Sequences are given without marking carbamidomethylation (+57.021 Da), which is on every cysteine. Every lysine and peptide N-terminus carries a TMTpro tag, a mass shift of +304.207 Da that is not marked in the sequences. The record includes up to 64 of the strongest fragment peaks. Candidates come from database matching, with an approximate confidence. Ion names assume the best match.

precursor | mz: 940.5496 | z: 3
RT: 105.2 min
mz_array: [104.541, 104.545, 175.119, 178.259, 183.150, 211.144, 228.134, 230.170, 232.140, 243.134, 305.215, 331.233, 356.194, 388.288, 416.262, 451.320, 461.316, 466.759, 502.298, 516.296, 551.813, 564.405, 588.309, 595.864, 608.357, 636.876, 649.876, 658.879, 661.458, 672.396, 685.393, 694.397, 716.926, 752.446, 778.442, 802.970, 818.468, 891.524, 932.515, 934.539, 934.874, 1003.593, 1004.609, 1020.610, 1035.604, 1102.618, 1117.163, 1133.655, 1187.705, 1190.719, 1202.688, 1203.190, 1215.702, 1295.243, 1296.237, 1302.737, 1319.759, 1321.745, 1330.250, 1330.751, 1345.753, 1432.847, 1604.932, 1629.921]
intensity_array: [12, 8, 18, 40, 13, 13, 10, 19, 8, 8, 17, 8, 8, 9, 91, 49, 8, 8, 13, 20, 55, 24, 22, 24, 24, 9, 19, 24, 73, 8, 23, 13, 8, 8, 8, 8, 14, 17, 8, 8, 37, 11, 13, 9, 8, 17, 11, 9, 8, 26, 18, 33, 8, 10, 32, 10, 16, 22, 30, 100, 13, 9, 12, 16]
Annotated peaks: 175.119 -> y1 +R; 232.140 -> y2 +G; 416.262 -> y4 +LA; 588.309 -> y6 +GD; 1020.610 -> y7 +K; 1190.719 -> y9 +GL; 595.864 -> y9^2+; 1319.759 -> y10 +E; 1432.847 -> y11 +L; 716.926 -> y11^2+; 752.446 -> y12^2+ +A; 1604.932 -> y13 +T; 802.970 -> y13^2+; 461.316 -> b1 +R; 818.468 -> b4 +EVE; 932.515 -> b5 +N; 466.759 -> b5^2+; 516.296 -> b6^2+ +V; 1102.618 -> b7 +A; 551.813 -> b7^2+; 1215.702 -> b8 +I; 608.357 -> b8^2+; 658.879 -> b9^2+ +T; 694.397 -> b10^2+ +A; 1629.921 -> b12 +LE; 1202.688 -> b17^2+; 1003.593 -> y7-NH3; 502.298 -> y7-NH3^2+; 1302.737 -> y10-NH3; 672.396 -> b3-NH3; 649.876 -> b9-H2O^2+; 685.393 -> b10-H2O^2+; 1187.705 -> a8; 934.539 -> parent-H2O^3+; 934.874 -> parent-NH3^3+; 243.134 -> LE internal; 305.215 -> cleaved tag; 1203.190 -> b17^2+ 13C
ID: REVENVAITALEGLKGDLAGR
Certainty: very strong, 99%
PTMs: only the fixed ones
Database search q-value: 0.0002
From protein: Creatine kinase S-type, mitochondrial (Ckmt2, Q6P8J7)
Residues: 186-206
Species: Mus musculus
Residues whose order the peaks leave open: E2-E4, G13-L14, G16-D17, L18-A19

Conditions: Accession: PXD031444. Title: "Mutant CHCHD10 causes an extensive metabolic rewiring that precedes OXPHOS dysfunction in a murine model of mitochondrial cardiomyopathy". Species: Mus musculus. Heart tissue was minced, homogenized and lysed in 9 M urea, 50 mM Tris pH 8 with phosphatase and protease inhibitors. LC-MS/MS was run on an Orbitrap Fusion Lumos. The peptides result from digestion with trypsin. Spectra were recorded on Orbitrap Fusion Lumos using HCD fragmentation.